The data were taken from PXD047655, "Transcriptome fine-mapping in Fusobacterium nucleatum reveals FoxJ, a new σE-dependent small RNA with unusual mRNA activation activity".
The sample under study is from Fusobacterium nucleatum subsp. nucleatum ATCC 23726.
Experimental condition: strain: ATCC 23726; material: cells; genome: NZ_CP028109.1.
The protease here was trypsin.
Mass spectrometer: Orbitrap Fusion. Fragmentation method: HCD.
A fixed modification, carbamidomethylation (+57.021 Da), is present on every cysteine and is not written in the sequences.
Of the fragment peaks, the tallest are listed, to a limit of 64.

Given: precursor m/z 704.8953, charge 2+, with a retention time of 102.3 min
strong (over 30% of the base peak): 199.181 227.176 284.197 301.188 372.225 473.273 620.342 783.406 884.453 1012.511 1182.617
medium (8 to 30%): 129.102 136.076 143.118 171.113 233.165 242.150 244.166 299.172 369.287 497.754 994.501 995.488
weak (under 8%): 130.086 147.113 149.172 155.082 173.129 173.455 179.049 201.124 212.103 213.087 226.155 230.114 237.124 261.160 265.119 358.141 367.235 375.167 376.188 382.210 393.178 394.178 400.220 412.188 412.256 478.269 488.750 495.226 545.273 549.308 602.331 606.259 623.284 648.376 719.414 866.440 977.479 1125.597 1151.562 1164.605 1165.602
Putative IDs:
1. LLGLQTYFTAGPK 99%
PTMs: none
Monoisotopic mass: 1407.7762 Da
Precursor mass error: -0.1 ppm
Taxon: Fusobacterium nucleatum
Neutral mass: 1407.776 Da
Ions assigned: 199.181 = a2, 284.197 = b3, 884.453 = y8, 227.176 = b2, 301.188 = y3, 473.273 = y5, 620.342 = y6, 1182.617 = y11, 372.225 = y4, 783.406 = y7, 1012.511 = y9, 995.488 = y9-NH3, 143.118 = internal-LG-CO, 244.166 = y2, 171.113 = internal-LG, 136.076 = imm(Y), 299.172 = internal-GLQ, 497.754 = y9-H2O(2+), 129.102 = y1-H2O, 994.501 = y9-H2O, 242.150 = internal-LQ, 212.103 = internal-QT-H2O, 147.113 = y1, 230.114 = internal-QT, 226.155 = y2-H2O, 265.119 = internal-TY, 375.167 = internal-QTY-H2O, 1125.597 = y10, 866.440 = y8-H2O, 237.124 = internal-TY-CO, 412.188 = internal-TYF, 400.220 = internal-GLQT, 394.178 = internal-TYF-H2O, 1164.605 = y11-H2O, 412.256 = internal-LGLQ, 155.082 = internal-GP, 393.178 = internal-QTY, 130.086 = y1-NH3, 602.331 = y6-H2O